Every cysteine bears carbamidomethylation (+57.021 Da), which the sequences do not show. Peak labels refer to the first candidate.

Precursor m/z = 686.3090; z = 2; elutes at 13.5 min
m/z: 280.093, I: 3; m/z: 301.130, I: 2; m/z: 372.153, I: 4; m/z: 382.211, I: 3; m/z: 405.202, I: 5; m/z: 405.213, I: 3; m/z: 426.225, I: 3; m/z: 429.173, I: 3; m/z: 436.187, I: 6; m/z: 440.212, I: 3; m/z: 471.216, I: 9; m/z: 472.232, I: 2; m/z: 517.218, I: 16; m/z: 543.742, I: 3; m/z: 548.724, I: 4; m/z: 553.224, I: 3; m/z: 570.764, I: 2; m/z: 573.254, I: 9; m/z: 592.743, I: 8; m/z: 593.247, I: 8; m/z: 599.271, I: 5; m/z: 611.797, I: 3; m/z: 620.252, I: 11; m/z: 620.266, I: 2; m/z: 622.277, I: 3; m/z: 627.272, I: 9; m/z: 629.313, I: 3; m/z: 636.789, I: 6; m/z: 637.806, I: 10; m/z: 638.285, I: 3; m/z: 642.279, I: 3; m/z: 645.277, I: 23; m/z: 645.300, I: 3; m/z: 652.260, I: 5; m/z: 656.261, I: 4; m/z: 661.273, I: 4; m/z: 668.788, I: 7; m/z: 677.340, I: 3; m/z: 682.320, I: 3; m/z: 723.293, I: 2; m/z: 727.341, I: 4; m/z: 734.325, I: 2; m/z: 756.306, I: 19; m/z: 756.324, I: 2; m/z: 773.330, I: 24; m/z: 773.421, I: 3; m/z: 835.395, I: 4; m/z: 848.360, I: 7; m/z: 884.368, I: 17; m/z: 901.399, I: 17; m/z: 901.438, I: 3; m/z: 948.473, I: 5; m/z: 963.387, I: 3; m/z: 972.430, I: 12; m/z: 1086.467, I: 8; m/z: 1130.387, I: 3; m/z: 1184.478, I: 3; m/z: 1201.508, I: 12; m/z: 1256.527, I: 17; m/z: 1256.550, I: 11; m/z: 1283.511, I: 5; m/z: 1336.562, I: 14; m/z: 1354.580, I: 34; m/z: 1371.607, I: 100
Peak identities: 517.218 -> y3 | 645.277 -> y4 | 773.330 -> y5 | 901.399 -> y6 | 972.430 -> y7 | 1086.467 -> y8 | 543.742 -> y8²⁺ | 1201.508 -> y9 | 471.216 -> b5 | 599.271 -> b6 | 727.341 -> b7 | 756.306 -> y5-NH3 | 884.368 -> y6-NH3 | 1184.478 -> y9-NH3 | 592.743 -> y9-NH3²⁺ | 1371.607 -> precursor | 372.153 -> ADNA internal | 429.173 -> DNAQ internal | 593.247 -> y9-NH3²⁺+i
Rank 1: VADNAQQQY[Phospho]VR
ID confidence: high, 99%
Next best: none
Mods: phosphorylation on Y9
Formula: C54H87N18O22P
Calculated mass: 1370.5980 Da
Error: +4.0 ppm
Cleavages seen: 7 of 10
From protein: ATP-dependent RNA helicase DDX54 (DDX54, Q8TDD1)
Residues: 511-521
Protein's organism: Homo sapiens
Precursor neutral mass: 1370.603 Da

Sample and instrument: The sample material stems from Homo sapiens. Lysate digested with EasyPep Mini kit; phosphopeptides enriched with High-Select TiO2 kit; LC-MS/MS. Sample details: strain: HEK293T; material: cell lysate; extract: TiO2 phosphopeptide enrichment. enzyme=trypsin.